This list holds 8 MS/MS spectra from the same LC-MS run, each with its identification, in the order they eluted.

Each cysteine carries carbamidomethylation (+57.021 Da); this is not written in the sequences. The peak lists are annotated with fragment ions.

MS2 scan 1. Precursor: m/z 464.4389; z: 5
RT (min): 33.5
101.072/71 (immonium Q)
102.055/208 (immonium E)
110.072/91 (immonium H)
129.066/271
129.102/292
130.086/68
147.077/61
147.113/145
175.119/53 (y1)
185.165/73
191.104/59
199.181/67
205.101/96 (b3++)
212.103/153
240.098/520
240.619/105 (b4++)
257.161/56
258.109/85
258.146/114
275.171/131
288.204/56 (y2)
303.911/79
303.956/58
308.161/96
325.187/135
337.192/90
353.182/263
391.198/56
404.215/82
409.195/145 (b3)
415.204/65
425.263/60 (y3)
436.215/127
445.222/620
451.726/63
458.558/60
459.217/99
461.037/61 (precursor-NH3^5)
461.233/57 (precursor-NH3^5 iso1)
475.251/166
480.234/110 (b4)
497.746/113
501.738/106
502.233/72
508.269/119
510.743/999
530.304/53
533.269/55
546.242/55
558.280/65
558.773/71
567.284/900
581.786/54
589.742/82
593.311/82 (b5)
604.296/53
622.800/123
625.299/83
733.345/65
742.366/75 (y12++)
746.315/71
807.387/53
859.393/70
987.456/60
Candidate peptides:
1. RDHALLEEQSKQQSNEHLR | 0.90
Elemental formula: C95H156N34O34
Precursor mass error: +2.5 ppm
Intensity explained: 15%
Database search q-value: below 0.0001
Source protein: Alpha-actinin-4 (Actn4, P57780)
Likely also present: EQLMREEAEQK [z=3] - 147.113 is y1 | 258.109 is b2 | 275.171 is y2 | 404.215 is y3 | 475.251 is y4 | 502.233 is b4 | 604.296 is y5 | 987.456 is b8

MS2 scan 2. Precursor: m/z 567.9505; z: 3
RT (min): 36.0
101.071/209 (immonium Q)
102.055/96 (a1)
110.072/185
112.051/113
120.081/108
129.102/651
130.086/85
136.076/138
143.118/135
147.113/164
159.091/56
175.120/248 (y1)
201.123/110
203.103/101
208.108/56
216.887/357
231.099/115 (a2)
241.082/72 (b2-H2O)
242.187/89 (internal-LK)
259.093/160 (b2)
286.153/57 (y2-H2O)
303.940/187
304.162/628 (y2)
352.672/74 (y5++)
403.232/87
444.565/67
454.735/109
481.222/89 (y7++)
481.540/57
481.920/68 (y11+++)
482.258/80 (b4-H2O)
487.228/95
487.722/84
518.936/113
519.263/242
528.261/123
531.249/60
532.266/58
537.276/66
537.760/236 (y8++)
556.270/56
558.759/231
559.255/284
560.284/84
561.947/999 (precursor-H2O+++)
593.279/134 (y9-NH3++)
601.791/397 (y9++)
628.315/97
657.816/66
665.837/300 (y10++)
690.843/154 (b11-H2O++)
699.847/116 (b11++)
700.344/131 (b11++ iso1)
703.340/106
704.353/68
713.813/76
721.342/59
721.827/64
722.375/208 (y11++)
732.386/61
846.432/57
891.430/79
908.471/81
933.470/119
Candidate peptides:
1. EELKQIQEERDER | 0.99
Elemental formula: C69H116N22O28
Precursor mass error: -1.9 ppm
Intensity explained: 47%
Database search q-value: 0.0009
Source protein: U2 snRNP-associated SURP motif-containing protein (U2surp, Q6NV83)

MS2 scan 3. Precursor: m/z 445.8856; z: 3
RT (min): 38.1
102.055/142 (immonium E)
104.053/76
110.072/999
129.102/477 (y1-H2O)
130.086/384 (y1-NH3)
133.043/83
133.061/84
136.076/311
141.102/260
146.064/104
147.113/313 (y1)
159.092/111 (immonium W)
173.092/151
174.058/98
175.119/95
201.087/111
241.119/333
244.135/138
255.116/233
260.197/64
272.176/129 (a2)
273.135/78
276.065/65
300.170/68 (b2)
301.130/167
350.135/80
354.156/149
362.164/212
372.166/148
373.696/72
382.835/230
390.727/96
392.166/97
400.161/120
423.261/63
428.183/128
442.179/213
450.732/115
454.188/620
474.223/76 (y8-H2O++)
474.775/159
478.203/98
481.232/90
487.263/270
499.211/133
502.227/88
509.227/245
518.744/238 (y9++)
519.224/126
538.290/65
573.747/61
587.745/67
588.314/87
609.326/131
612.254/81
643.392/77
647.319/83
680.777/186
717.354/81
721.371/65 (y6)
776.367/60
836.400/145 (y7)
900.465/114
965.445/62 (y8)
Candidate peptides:
1. LWAEDSTEKEK | 0.99
Elemental formula: C58H90N14O22
Precursor mass error: -0.3 ppm
Intensity explained: 21%
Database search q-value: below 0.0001
Source protein: Protein phosphatase 1 regulatory subunit 12A (Ppp1r12a, Q9DBR7)

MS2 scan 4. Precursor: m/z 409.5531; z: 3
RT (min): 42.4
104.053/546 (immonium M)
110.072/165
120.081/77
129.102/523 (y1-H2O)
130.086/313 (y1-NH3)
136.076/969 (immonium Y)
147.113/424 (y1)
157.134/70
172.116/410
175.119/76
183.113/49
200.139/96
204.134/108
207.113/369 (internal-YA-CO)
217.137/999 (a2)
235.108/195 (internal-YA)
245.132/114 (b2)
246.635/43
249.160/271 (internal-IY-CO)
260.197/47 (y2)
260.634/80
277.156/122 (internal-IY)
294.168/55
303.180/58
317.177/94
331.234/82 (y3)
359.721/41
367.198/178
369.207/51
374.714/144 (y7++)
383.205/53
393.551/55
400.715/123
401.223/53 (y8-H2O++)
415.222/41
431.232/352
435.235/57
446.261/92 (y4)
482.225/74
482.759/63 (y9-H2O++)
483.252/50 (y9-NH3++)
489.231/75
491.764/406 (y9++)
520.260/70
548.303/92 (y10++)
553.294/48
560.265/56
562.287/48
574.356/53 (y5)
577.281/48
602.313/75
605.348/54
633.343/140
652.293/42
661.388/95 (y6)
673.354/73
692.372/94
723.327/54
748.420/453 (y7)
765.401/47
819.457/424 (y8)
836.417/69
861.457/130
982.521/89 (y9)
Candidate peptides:
1. MIYASSKDAIK | 0.99
Elemental formula: C54H91N13O17S
Precursor mass error: -0.2 ppm
Intensity explained: 66%
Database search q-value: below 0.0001
Likely also present: HRPELIDYGK [z=3] - 204.134 is y2 | 294.168 is b2 | 367.198 is y3 | 482.225 is y4 | 520.260 is b4 | 633.343 is b5 | 861.457 is b7

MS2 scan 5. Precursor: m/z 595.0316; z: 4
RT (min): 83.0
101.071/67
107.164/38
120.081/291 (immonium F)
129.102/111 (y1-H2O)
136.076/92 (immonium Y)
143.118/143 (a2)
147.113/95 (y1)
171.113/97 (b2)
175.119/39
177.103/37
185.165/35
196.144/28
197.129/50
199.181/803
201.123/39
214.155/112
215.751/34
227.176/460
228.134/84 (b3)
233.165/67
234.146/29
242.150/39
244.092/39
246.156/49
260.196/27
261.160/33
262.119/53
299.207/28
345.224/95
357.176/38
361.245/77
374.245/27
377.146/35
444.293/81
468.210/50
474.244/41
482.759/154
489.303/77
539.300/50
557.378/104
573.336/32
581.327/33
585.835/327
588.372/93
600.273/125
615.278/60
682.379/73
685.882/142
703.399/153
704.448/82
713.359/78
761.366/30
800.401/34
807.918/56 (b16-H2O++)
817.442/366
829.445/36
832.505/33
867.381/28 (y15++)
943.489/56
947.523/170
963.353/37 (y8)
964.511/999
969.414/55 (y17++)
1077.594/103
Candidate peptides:
1. VAGVLGFAATHNLYSMDDCAHK | 0.90
Elemental formula: C103H157N29O32S2
Precursor mass error: -0.8 ppm
Intensity explained: 15%
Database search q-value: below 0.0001
Source protein: N-terminal kinase-like protein (Scyl1, Q9EQC5)
Likely also present: QIDQFLVVAR [z=2] - 175.119 is y1 | 242.150 is b2 | 246.156 is y2 | 345.224 is y3 | 357.176 is b3 | 444.293 is y4 | 557.378 is y5 | 704.448 is y6 | 832.505 is y7

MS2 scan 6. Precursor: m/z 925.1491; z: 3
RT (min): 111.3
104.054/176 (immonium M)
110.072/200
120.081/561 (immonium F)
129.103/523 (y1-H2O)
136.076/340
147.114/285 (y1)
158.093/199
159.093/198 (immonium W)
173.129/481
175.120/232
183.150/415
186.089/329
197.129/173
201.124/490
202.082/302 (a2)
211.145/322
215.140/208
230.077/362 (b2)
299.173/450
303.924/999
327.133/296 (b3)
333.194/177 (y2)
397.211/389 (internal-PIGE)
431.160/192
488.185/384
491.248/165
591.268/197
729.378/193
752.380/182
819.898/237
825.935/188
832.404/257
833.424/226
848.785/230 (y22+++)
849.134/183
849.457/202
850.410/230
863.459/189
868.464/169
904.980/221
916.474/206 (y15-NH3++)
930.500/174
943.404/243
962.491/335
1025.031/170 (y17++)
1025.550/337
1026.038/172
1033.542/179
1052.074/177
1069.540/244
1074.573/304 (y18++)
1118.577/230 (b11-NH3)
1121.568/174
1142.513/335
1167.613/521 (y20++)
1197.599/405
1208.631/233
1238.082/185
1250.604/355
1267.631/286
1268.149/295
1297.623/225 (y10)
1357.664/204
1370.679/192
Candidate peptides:
1. NDPIGEVSIPLNKVDLTQMQTFWK | 0.90
Elemental formula: C125H197N31O38S
Precursor mass error: +3.5 ppm
Intensity explained: 29%
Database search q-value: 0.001
Source protein: Synaptotagmin-7 (Syt7, Q9R0N7)

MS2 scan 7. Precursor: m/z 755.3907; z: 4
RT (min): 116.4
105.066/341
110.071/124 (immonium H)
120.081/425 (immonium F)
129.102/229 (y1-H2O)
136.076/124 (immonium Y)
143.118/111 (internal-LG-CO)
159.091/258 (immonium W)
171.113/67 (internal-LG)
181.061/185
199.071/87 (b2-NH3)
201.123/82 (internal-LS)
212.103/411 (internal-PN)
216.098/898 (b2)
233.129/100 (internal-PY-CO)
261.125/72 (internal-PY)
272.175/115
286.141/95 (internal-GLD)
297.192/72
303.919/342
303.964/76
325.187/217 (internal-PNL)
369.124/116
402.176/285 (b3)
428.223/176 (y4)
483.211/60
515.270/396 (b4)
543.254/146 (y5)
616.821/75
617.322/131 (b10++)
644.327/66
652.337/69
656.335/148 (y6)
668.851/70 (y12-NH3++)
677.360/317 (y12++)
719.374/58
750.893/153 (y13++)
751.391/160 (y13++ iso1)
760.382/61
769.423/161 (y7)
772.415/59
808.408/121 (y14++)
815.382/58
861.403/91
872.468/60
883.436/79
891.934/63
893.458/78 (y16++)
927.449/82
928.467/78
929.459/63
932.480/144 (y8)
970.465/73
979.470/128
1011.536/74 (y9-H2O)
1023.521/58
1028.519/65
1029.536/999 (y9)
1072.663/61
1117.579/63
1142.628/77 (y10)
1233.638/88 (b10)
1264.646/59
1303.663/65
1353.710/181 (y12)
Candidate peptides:
1. SQWLSEKFNLGLDFPNLPYLIDGSHK | 0.99
Elemental formula: C141H208N34O40
Precursor mass error: +1.7 ppm
Intensity explained: 72%
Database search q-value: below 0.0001
Source protein: Glutathione S-transferase Mu 3 (Gstm3, P19639)

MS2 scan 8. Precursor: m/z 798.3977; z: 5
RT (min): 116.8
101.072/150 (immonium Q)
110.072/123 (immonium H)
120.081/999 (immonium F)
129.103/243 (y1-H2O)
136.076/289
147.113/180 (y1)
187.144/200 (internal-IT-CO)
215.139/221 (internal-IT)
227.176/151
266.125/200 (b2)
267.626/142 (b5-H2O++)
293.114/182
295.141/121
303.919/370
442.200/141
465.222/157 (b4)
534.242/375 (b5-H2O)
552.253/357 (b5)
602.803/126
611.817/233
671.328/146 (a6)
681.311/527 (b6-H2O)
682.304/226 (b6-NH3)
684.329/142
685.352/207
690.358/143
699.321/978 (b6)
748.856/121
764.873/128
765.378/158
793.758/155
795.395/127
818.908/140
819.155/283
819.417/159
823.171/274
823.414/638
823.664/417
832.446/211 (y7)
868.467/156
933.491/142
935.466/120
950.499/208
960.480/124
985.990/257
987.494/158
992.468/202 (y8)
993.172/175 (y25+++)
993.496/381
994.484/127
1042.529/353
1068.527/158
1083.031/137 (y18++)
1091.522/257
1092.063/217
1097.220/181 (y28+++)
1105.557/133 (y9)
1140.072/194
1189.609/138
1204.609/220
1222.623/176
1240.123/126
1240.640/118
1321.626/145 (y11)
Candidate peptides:
1. HQQASFPSQEELQTVISEKEKEITDLCNELESLK | 0.90
Elemental formula: C170H275N45O63S
Precursor mass error: +2.6 ppm
Intensity explained: 43%
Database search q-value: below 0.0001

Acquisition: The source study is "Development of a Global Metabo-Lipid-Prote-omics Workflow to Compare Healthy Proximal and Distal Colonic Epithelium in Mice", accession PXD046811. The sample was prepared from Mus musculus. Sample details: genotype: wild type; health: healthy. The proteins were cleaved with trypsin. Run on Q Exactive HF-X, fragmented with HCD.